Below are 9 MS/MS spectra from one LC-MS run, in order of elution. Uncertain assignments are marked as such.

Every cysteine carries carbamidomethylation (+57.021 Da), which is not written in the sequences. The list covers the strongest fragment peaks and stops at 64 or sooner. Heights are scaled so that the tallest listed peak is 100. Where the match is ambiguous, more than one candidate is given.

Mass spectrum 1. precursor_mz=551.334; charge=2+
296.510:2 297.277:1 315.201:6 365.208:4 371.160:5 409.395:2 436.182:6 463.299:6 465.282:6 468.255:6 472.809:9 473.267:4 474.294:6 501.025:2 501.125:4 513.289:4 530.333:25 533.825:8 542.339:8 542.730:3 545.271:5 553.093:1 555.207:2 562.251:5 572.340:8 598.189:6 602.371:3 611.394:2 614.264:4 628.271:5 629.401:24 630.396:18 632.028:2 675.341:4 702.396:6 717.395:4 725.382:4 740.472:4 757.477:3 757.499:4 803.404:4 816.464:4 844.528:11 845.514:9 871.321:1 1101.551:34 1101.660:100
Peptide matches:
#1 ASVSKVIIER (0.90)
Fragment matches: 530.333 is y4; 629.401 is y5; 315.201 is y5++; 757.499 is y6; 844.528 is y7; 473.267 is b5; 572.340 is b6; 611.394 is y5-H2O; 740.472 is y6-NH3; 463.299 is y8-H2O++; 542.339 is prec-H2O++; 1101.660 is prec

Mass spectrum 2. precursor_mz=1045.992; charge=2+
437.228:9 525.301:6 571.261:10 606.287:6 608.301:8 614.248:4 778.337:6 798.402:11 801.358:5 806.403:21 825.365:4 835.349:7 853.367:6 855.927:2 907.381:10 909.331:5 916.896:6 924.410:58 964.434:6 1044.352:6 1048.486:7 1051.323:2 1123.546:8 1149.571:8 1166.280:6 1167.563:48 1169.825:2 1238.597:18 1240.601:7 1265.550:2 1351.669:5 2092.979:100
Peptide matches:
#1 FGYEDQLAPTYSNQTQTK (0.60)
Fragment matches: 806.403 is y7; 1167.563 is y10; 1238.597 is y11; 1351.669 is y12; 853.367 is b7; 924.410 is b8; 1149.571 is y10-H2O; 835.349 is b7-H2O; 907.381 is b8-NH3

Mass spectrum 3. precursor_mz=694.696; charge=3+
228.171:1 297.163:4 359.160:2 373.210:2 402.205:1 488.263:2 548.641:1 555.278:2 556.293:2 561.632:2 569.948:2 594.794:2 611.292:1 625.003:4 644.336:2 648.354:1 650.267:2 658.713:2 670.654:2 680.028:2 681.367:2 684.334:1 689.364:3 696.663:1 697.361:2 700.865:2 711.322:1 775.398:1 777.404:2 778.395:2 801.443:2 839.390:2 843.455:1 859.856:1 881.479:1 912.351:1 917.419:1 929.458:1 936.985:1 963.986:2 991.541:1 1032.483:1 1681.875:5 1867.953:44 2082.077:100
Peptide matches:
#1 TLGEKHEIEAMVGNELRR (0.60)
Fragment matches: 644.336 is y11++; 777.404 is y13++; 1681.875 is y14; 1867.953 is y16; 648.354 is b6-H2O; 611.292 is b11-H2O++; 2082.077 is prec

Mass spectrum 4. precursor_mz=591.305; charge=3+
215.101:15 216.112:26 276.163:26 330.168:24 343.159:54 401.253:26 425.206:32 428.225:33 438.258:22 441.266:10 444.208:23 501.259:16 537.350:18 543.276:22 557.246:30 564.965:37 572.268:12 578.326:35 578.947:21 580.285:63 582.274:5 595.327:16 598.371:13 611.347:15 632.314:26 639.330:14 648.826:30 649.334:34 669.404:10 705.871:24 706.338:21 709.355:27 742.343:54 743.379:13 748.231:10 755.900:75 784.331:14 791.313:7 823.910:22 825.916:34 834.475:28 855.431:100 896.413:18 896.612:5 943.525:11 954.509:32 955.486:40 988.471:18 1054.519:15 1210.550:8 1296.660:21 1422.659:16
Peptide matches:
#1 NFTIDNIVLSHENQK (0.90)
Fragment matches: 742.343 is y6; 855.431 is y7; 428.225 is y7++; 954.509 is y8; 1296.660 is y11; 648.826 is y11++; 755.900 is y13++; 330.168 is int. TID; 444.208 is int. TIDN

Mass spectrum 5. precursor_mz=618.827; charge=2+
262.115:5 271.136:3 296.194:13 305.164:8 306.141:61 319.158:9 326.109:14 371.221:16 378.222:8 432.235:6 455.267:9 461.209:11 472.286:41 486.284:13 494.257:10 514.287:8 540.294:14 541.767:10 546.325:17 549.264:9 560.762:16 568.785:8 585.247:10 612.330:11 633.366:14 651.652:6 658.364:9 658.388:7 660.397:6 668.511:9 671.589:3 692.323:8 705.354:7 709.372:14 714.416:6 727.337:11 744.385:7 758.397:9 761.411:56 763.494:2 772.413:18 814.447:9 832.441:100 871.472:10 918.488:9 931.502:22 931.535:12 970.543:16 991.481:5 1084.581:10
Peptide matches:
#1 TGFVAESLLDGK (0.90)
Fragment matches: 319.158 is y3; 432.235 is y4; 761.411 is y7; 832.441 is y8; 931.502 is y9; 306.141 is b3; 692.323 is b7; 918.488 is b9; 744.385 is y7-NH3; 814.447 is y8-H2O

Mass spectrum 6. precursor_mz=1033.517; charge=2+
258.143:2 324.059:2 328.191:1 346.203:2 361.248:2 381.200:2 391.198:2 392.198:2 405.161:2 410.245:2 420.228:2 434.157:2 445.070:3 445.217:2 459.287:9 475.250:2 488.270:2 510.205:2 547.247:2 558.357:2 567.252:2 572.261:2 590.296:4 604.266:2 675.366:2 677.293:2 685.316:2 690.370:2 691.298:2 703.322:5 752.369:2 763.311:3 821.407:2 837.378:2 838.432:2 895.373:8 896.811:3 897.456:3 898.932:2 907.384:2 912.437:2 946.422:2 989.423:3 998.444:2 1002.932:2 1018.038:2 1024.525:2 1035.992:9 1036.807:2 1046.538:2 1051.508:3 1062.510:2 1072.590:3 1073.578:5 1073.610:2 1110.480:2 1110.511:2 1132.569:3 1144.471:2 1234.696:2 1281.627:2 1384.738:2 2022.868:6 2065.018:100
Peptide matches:
#1 ICCIGAGYVGGPTMAVIAQK (0.90)
Fragment matches: 346.203 is y3; 459.287 is y4; 558.357 is y5; 1072.590 is y11; 434.157 is b3; 547.247 is b4; 604.266 is b5; 895.373 is b8; 258.143 is y2-NH3; 1024.525 is prec-H2O++

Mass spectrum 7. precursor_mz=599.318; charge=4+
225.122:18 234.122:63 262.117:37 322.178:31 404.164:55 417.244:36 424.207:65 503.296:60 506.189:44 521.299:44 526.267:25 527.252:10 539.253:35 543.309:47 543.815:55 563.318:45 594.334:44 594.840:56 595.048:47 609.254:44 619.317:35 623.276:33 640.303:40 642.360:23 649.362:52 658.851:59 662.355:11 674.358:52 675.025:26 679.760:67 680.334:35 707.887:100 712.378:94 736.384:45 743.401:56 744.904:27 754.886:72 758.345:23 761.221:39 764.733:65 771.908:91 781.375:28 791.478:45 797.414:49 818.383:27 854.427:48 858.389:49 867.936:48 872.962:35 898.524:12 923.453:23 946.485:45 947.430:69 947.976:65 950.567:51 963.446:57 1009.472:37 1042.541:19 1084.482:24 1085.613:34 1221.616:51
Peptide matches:
#1 NFIKGEYGAVETHGGSLLQFVK (0.90)
Fragment matches: 521.299 is y4; 1085.613 is y10; 543.309 is y10++; 707.887 is y13++; 743.401 is y14++; 771.908 is y15++; 946.485 is y18++; 262.117 is b2; 503.296 is b4; 963.446 is b9-NH3; 234.122 is a2; 595.048 is prec-NH3++++; 543.815 is y10++ M+1

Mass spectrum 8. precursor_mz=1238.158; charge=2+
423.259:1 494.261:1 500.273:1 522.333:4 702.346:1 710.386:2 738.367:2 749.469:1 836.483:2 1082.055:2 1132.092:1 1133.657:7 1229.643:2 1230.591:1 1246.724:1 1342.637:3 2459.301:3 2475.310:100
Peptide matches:
#1 LTTTTGYFENTIPTVSGAVVYIK (0.90)
Fragment matches: 423.259 is y3; 522.333 is y4; 749.469 is y7; 836.483 is y8; 1133.657 is y11; 1246.724 is y12; 738.367 is b7; 1342.637 is b12; 500.273 is b5-H2O; 1229.643 is prec-NH3++; 2475.310 is prec

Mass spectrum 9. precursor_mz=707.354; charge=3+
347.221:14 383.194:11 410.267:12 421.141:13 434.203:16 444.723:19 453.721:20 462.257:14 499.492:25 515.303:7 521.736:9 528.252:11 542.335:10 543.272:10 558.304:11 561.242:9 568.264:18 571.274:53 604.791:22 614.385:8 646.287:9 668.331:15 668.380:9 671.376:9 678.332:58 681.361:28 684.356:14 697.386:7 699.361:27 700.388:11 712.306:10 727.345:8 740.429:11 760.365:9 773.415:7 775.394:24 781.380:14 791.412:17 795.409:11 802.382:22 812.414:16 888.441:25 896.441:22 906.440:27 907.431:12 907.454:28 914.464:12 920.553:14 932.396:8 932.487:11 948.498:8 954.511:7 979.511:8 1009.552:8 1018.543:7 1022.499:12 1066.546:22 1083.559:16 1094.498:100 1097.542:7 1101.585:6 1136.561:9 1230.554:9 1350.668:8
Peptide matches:
#1 DVENILQTLGMDLTDDSIK (0.99)
Fragment matches: 462.257 is y4; 678.332 is y6; 791.412 is y7; 906.440 is y8; 453.721 is y8++; 1094.498 is y10; 775.394 is y14++; 571.274 is b5; 684.356 is b6; 812.414 is b7; 1083.559 is b10; 773.415 is y7-H2O; 888.441 is y8-H2O; 444.723 is y8-H2O++; 896.441 is b8-NH3; 1066.546 is b10-NH3

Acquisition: Source organism: Flavobacterium johnsoniae. The sample: medium: CYE medium. Protein digestion was performed with trypsin. The instrument was timsTOF Pro.